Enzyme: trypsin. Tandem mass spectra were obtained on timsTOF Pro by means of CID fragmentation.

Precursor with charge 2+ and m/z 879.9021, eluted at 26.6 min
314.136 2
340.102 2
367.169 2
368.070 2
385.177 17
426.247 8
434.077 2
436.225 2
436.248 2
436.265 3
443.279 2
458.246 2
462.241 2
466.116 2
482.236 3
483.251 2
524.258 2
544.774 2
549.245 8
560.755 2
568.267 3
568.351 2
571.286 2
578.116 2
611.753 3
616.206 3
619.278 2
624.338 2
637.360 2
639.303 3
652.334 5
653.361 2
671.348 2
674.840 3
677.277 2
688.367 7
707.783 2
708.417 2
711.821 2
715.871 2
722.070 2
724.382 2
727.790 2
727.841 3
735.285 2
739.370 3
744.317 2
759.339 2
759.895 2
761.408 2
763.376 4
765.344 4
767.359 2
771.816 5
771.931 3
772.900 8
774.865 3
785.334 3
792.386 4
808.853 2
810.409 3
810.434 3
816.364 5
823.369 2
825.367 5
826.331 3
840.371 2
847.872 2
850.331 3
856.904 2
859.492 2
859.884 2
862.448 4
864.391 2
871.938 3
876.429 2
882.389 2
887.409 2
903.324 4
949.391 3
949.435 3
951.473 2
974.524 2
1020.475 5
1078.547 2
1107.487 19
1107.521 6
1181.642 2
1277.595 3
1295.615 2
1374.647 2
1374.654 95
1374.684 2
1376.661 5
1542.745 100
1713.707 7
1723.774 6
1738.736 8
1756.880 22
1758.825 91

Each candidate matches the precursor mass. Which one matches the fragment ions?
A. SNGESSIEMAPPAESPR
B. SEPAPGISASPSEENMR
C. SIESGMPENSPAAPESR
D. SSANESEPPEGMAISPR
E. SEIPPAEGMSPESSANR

Answer: B
How many b and y ions does each candidate match? 0 for A, 11 for B, 0 for C, 0 for D and 1 for E.

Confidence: high
Matched peaks: 314.136 -> b3, 367.169 -> b4-18, 385.177 -> b4, 482.236 -> b5, 549.245 -> y4, 624.338 -> a7, 639.303 -> y12^2+, 652.334 -> b7, 739.370 -> b8, 792.386 -> b9-18, 810.409 -> b9, 1107.487 -> y10, 1277.595 -> y12, 1374.647 -> y13, 1542.745 -> y15, 1758.825 -> parent